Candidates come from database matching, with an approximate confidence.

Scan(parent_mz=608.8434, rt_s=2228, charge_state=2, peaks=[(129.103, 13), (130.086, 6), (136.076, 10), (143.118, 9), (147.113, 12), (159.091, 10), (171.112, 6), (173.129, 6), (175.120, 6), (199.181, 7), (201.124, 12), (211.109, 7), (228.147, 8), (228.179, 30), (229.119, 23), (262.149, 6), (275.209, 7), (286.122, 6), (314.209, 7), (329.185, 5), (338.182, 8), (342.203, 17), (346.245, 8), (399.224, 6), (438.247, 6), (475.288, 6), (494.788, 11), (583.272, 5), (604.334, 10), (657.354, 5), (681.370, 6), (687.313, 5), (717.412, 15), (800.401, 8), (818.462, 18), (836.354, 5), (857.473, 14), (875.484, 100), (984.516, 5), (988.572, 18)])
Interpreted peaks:
m/z 129.10: y(1)-18
m/z 130.09: y(1)-17
m/z 143.12: LG-28 internal
m/z 147.11: y(1)
m/z 171.11: LG internal
m/z 201.12: a(2)
m/z 211.11: b(2)-18
m/z 229.12: b(2)
m/z 275.21: y(2)
m/z 314.21: a(3)
m/z 329.19: EAK internal
m/z 342.20: b(3)
m/z 346.25: y(3)
m/z 399.22: b(4)
m/z 438.25: y(8)^2+
m/z 475.29: y(4)
m/z 494.79: y(9)^2+
m/z 604.33: y(5)
m/z 717.41: y(6)
m/z 818.46: y(7)
m/z 857.47: y(8)-18
m/z 875.48: y(8)
m/z 988.57: y(9)
Top hit: (fo)-SLLGTLEEAKK (85%) / S(fo)LLGTLEEAKK (5%)
Formula: C53H93N13O19
Theoretical neutral mass: 1215.6711 Da
Share of listed intensity explained: 71%
Backbone bonds with an ion: 9 of 10
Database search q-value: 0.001
Observed mass: 1215.672 Da
Order not fixed by the main ion series: S1-L2

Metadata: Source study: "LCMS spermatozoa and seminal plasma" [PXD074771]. Biological source: Equus caballus. Sample conditions: material: seminal plasma. Digestion of the proteins employed trypsin. Spectra were recorded on Q Exactive HF using HCD fragmentation.